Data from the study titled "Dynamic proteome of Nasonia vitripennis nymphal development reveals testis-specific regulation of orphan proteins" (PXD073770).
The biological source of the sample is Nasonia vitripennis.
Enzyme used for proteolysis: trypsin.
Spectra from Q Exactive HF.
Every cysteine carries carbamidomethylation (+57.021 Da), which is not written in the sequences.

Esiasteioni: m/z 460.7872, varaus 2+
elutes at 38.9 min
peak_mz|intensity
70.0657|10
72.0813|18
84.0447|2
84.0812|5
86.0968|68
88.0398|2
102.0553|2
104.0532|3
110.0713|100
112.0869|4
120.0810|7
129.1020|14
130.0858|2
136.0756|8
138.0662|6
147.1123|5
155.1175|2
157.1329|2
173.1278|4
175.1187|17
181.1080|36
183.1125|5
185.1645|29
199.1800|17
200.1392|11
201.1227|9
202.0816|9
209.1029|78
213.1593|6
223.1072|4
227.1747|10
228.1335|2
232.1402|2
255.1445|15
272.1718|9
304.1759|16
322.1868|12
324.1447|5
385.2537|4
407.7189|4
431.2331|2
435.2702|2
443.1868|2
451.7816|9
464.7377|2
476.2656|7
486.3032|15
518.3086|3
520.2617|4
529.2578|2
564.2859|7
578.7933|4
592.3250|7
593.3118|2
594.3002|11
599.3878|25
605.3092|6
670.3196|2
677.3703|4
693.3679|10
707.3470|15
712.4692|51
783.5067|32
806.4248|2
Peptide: HALLTIPR
How sure: 99%
Modifications: none
Theoretical neutral mass: 919.5603 Da
Precursor error: -0.5 ppm
Intensity explained: 67%
Cleavages seen: 7 of 7
From protein: SET domain-containing protein (A0A7M7Q026)
Location: 375-382
Species: Nasonia vitripennis
Neutral mass: 919.560 Da
Residues the ladder does not order: none
Annotation: y1 +R = 175.1187; y2 +P = 272.1718; y3 +I = 385.2537; y4 +T = 486.3032; y5 +L = 599.3878; y6 +L = 712.4692; y7 +A = 783.5067; b2 +HA = 209.1029; b3 +L = 322.1868; b4 +L = 435.2702; y2-17 = 255.1445; b3-18 = 304.1759; b5-18 = 518.3086; a2 = 181.1080; parent-18^2+ = 451.7816; internal LL-28 = 199.1800; internal LL = 227.1747; immonium P = 70.0657; immonium L/I = 86.0968; immonium H = 110.0713; immonium R-17 = 112.0869